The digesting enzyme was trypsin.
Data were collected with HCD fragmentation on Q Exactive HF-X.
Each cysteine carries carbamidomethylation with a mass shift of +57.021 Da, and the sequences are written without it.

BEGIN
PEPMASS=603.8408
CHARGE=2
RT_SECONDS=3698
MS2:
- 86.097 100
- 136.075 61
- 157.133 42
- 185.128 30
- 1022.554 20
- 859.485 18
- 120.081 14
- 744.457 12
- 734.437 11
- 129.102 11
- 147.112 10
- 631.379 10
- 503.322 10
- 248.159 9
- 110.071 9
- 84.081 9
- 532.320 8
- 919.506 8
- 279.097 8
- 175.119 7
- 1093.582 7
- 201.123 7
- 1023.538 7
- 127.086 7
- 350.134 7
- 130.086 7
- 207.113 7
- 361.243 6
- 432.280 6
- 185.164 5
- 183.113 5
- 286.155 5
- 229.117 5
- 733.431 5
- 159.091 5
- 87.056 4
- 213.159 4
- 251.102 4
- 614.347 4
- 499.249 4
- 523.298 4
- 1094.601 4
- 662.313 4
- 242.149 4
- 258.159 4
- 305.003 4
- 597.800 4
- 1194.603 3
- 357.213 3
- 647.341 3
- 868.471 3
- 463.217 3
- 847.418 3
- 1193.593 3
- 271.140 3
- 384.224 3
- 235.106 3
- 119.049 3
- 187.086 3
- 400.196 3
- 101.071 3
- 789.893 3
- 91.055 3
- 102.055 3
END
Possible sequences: {"LAYDLQAAITK": 0.99}
Formula: C55H91N13O17 | Calculated mass: 1205.6656 Da | Matched intensity: 72% | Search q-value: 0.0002 | Residues whose order the peaks leave open: none
Fragment ions: 84.081 imm. K-NH3, 86.097 imm. L/I, 101.071 imm. Q, 129.102 y1-H2O, 130.086 y1-NH3, 136.075 imm. Y, 147.112 y1, 157.133 a2, 185.128 b2, 201.123 int DL-CO, 207.113 int AY-CO, 229.117 int DL, 235.106 int AY, 242.149 int LQ, 248.159 y2, 251.102 int YD-CO, 271.140 int QAA, 279.097 int YD, 350.134 int AYD, 357.213 int AAIT, 361.243 y3, 384.224 int LQAA, 432.280 y4, 463.217 b4, 503.322 y5, 614.347 y6-NH3, 631.379 y6, 744.457 y7, 859.485 y8, 1022.554 y9, 1093.582 y10